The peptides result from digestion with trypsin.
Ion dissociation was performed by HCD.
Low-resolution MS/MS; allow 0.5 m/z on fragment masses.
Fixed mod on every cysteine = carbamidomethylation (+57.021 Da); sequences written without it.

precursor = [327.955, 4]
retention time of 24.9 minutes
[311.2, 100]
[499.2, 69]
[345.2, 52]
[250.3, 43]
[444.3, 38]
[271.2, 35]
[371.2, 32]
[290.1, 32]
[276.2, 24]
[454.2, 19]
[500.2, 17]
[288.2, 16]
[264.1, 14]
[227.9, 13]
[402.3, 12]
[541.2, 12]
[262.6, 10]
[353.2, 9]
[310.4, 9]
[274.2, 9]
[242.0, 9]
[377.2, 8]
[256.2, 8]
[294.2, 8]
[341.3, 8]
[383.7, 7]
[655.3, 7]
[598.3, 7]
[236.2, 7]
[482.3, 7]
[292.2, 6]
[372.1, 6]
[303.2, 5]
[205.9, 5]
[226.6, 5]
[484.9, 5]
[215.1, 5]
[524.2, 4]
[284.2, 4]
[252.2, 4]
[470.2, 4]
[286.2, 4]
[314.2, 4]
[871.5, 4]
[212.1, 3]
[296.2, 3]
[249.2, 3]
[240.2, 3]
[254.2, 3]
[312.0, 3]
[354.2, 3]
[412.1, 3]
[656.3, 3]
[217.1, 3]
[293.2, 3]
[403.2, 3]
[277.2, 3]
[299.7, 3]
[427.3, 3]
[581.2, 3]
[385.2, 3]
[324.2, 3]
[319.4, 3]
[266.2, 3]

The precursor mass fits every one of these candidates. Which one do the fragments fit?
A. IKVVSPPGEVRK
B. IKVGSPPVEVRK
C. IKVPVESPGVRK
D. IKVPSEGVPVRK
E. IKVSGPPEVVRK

Choice D (IKVPSEGVPVRK). Ion types: b and y; matched: 11 for A, 9 for B, 10 for C, 13 for D and 10 for E.

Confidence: 0.99
Ions assigned:
y2 +RK: 303.2
y3 +V: 402.3
y4 +P: 499.2
y4(2+): 250.3
y6 +GV: 655.3
y8 +SE: 871.5
y9(2+) +P: 484.9
b2 +IK: 242.0
b3 +V: 341.3
b9(2+): 454.2
y3+i: 403.2
y4+i: 500.2
y6+i: 656.3